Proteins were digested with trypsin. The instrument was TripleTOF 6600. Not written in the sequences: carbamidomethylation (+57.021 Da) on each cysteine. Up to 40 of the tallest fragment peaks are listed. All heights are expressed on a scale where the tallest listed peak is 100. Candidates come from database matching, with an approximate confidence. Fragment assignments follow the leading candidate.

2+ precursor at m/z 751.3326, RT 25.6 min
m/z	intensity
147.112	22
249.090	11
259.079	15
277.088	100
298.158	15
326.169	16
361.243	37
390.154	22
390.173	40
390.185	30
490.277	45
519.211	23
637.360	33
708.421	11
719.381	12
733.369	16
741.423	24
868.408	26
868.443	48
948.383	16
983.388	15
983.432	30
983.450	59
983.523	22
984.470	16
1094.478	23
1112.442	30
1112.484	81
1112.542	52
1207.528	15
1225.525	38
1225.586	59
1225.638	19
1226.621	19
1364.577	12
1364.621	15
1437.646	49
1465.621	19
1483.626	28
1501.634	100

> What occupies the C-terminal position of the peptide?
Lysine (K).

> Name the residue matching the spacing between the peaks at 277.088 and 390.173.
The spacing comes out at 113.085. That corresponds to leucine or isoleucine (L/I), residue mass 113.084.

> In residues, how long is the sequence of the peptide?
A total of 12 residues.

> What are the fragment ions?
147.11: y1
361.24: y3
490.28: y4
637.36: y5
868.41: y7
983.45: y8
1112.48: y9
1225.59: y10
277.09: b2
390.17: b3
519.21: b4
1094.48: y9-H2O
259.08: b2-H2O
326.17: b3-CH4SO
249.09: a2

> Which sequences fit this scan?
#1 M(ox)ELEDCAFETLK, very strong, 99%

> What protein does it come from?
Malate dehydrogenase (X801_02438, A0A1S8X4L2), residues 55 to 66; it is shared, with other genes numbering 1.

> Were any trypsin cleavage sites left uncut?
No site was missed.

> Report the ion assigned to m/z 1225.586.
The ion y10 accounts for m/z 1225.586: the last 10 residues (LEDCAFETLK), charge 1+.